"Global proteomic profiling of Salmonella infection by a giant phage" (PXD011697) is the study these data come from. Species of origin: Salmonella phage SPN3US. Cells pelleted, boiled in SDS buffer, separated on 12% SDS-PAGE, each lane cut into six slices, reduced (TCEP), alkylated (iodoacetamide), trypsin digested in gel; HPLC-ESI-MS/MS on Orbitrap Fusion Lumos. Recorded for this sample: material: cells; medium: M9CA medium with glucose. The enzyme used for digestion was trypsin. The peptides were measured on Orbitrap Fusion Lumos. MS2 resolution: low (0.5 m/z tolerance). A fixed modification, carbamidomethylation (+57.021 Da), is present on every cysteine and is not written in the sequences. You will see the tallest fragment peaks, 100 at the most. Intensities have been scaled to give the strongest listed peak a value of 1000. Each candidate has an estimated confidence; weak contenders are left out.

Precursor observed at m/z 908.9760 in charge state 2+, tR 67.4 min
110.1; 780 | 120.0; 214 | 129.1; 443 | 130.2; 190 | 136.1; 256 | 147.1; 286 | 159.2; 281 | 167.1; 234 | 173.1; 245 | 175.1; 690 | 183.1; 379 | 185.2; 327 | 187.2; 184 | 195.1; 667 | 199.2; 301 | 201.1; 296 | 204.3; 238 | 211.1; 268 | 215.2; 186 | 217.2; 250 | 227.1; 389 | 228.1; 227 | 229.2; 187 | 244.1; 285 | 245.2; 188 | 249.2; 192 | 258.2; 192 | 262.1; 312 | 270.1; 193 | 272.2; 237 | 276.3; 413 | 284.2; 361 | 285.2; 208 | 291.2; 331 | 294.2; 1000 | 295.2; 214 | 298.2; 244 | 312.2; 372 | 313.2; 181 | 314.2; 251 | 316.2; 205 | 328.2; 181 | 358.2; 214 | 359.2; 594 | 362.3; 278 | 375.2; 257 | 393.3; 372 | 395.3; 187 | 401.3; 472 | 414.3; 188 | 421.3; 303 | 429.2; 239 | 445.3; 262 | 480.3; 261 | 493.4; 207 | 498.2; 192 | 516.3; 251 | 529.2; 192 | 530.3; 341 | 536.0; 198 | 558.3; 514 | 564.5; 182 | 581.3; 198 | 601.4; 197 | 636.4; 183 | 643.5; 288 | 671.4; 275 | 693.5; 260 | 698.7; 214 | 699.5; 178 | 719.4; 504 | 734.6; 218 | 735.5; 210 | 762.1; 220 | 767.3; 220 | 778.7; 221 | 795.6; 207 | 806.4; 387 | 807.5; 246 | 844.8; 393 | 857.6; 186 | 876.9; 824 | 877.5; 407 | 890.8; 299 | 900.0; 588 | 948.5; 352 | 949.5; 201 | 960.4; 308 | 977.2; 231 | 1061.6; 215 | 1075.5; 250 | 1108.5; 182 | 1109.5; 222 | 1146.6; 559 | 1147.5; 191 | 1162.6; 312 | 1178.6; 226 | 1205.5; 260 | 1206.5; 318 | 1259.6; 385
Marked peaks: 136.1 [immonium Y], 167.1 [a2], 175.1 [y1], 195.1 [b2], 244.1 [y2-H2O], 262.1 [y2], 294.2 [b3], 359.2 [y3], 395.3 [b4], 900.0 [p-H2O^2], 948.5 [y8], 949.5 [y8 M+1], 1061.6 [y9], 1162.6 [y10]
Best hit: HGVTM[Oxidation]LTLGQYLQPSR
Match confidence: 99%
Runners-up: nothing close
Modifications: oxidation on M5
Formula: C79H129N23O24S
Error: +4.0 ppm
Explained intensity: 20%
Bonds covered: 9 of 15
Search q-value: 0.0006
Measured neutral mass: 1815.937 Da
Stretches of unproven order: H1-G2, M5-L6, G9-Q13